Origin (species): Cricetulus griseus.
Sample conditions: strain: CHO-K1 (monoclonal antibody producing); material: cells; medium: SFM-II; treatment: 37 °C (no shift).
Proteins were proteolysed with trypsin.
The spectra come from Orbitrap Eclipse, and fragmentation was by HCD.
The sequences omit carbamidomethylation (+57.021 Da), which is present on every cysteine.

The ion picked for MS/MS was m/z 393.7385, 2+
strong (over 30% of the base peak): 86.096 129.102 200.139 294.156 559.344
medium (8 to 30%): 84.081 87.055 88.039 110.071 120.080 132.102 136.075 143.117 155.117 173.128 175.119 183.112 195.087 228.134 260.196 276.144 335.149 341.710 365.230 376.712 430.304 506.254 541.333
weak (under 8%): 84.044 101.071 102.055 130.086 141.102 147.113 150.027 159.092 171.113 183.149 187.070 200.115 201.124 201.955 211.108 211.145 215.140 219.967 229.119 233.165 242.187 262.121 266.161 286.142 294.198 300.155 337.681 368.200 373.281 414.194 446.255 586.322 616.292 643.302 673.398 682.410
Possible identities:
* NIEGLKL (prob. 0.99)
Modified residues: none | Theoretical neutral mass: 785.4647 Da | Error: -2.9 ppm | Bond coverage: 5 of 6 | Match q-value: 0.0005 | Precursor neutral mass: 785.462 Da
Annotated peaks: {"imm. E-H2O": 84.044, "imm. K-NH3": 84.081, "imm. L/I": 86.096, "a1": 87.055, "imm. E": 102.055, "y1": 132.102, "a2": 200.139, "b2-NH3": 211.108, "b2": 228.134, "y2-H2O": 242.187, "y2": 260.196, "IEG internal": 300.155, "y3": 373.281, "b4": 414.194, "y4": 430.304, "y5-H2O": 541.333, "y5": 559.344}